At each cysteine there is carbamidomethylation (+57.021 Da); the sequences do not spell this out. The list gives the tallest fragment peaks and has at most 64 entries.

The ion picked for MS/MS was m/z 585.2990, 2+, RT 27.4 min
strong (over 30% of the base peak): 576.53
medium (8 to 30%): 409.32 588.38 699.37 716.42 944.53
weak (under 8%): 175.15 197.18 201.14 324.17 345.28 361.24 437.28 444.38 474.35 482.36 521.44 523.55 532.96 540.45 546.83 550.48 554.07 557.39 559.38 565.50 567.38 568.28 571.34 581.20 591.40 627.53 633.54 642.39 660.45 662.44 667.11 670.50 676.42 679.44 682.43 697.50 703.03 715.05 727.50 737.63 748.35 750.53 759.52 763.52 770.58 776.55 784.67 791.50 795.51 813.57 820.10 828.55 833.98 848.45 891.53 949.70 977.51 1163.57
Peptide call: QPDIQNLADR
Confidence: near certain, 99%
PTMs: none
Molecular formula: C48H80N16O18
Error: -0.2 ppm
Bond coverage: 6 of 9
Residues whose order the peaks leave open: Q1-P2, D3-I4, A8-D9
Peak labels:
y1: 175.15
y3: 361.24
y4: 474.35
y5: 588.38
y6: 716.42
y8: 944.53
y5-NH3: 571.34
y6-NH3: 699.37
b3-NH3: 324.17
b4-NH3: 437.28
b6-NH3: 679.44
b7-H2O: 791.50
b9-H2O: 977.51
prec-H2O^2: 576.53

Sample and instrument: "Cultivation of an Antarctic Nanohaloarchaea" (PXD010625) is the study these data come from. The digestion used trypsin. The instrument was Orbitrap Fusion Lumos. MS2 resolution: low (0.5 m/z tolerance).